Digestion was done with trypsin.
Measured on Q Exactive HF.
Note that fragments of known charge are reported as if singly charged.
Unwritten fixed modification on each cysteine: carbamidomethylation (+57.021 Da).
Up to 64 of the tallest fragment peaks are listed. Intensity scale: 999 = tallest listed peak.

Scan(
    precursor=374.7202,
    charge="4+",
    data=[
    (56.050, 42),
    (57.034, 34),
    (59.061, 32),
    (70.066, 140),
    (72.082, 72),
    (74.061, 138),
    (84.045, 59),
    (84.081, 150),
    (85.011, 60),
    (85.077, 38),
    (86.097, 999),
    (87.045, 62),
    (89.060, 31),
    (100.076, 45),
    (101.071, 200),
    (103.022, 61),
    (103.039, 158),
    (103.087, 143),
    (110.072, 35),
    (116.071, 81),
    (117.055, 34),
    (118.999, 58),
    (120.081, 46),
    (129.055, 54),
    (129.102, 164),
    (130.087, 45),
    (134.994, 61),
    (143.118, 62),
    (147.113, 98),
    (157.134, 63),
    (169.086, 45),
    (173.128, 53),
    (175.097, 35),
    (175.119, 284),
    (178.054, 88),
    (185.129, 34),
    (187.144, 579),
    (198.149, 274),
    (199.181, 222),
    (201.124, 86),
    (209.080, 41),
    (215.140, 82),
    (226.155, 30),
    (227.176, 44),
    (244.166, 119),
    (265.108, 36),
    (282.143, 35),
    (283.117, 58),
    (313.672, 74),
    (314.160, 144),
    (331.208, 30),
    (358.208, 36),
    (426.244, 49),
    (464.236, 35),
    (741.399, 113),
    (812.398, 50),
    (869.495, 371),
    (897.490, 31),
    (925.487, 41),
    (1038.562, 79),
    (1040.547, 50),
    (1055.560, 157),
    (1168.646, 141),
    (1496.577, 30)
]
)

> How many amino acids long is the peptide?
13 amino acid residues.

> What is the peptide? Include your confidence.
TLLIADSRRPEPK - 0.99

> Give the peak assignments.
imm L/I (86.10); a2 (187.14); y7 (869.50); int. LL-CO (199.18); y1-H2O (129.10); y9 (1055.56); imm K-NH3 (84.08); y10 (1168.65); imm P (70.07); y1(2+) (74.06); y2 (244.17); y1 (147.11); b2 (215.14); int. IA-CO (157.13); imm E-H2O (84.05); y7-H2O(2+) (426.24); y1-NH3 (130.09); int. LL (227.18); int. IA (185.13); y2-H2O (226.16)